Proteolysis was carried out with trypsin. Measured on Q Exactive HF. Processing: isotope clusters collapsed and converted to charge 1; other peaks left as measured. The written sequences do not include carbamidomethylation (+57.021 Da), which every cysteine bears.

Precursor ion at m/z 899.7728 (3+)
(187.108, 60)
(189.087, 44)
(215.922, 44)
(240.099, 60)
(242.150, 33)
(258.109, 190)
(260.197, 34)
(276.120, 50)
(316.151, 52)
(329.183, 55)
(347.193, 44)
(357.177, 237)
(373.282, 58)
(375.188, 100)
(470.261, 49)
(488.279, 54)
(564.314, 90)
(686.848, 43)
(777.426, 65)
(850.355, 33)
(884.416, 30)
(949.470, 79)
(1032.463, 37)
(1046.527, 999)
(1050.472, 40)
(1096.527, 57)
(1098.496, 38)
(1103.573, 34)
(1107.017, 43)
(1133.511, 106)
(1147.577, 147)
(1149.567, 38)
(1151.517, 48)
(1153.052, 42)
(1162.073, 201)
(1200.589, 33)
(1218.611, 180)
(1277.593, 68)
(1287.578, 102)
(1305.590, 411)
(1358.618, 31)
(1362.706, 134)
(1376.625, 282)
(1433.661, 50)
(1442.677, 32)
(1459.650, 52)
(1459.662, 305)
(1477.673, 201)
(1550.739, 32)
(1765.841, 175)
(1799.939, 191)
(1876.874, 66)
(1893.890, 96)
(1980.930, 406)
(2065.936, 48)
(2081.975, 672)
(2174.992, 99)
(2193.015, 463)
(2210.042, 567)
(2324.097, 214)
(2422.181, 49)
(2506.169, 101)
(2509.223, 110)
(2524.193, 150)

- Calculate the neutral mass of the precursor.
  Mass (neutral) 2696.297 Da, computed as (m/z − 1.00728) × 3.

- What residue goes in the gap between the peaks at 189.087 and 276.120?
  The spacing comes out at 87.033. That corresponds to serine (S), residue mass 87.032.

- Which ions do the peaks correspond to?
  m/z 187.108: int SV
m/z 189.087: b2
m/z 242.150: int IQ
m/z 258.109: b3-H2O
m/z 260.197: y2
m/z 276.120: b3
m/z 329.183: int LSQ
m/z 347.193: a4
m/z 357.177: b4-H2O
m/z 373.282: y3
m/z 375.188: b4
m/z 470.261: b5-H2O
m/z 1096.527: y19-H2O++
m/z 1103.573: y9
m/z 1153.052: y20-H2O++
m/z 1162.073: y20++
m/z 1376.625: b13-H2O
m/z 1550.739: y13
m/z 1765.841: y15
m/z 1876.874: y16-NH3
m/z 1893.890: y16
m/z 1980.930: y17
m/z 2081.975: y18
m/z 2422.181: y21
m/z 2509.223: y22

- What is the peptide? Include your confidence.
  {"TSSVIQTSQSQCSSLSQERDDLLK": 0.99}

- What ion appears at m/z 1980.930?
  The annotation at m/z 1980.930 is y17, which stands for the last 17 residues (SQSQCSSLSQERDDLLK), charge 1+.